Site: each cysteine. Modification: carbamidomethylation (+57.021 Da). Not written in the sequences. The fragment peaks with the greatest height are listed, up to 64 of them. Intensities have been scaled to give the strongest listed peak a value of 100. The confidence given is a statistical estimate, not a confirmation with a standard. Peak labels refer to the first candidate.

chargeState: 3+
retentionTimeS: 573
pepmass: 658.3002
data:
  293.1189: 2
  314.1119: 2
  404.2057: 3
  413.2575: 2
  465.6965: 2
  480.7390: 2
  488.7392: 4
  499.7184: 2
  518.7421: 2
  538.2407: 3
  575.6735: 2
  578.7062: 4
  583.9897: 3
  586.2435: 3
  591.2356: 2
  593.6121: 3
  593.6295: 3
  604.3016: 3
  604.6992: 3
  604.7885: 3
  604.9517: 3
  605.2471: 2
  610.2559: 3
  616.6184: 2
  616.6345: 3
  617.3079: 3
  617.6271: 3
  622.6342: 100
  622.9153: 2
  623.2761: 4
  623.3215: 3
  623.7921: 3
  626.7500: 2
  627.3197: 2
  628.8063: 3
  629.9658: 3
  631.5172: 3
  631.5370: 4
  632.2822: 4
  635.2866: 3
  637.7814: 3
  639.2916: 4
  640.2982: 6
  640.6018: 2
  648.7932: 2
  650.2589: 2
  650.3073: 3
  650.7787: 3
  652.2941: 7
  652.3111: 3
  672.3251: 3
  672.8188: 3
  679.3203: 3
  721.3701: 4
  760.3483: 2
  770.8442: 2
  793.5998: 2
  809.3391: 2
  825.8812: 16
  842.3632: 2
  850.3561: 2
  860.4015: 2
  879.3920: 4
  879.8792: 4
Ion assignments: none made
Candidates: none found

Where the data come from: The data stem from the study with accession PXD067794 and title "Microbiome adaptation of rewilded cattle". The sample was sourced from Bos taurus. Digest: trypsin. MS instrument: timsTOF Pro.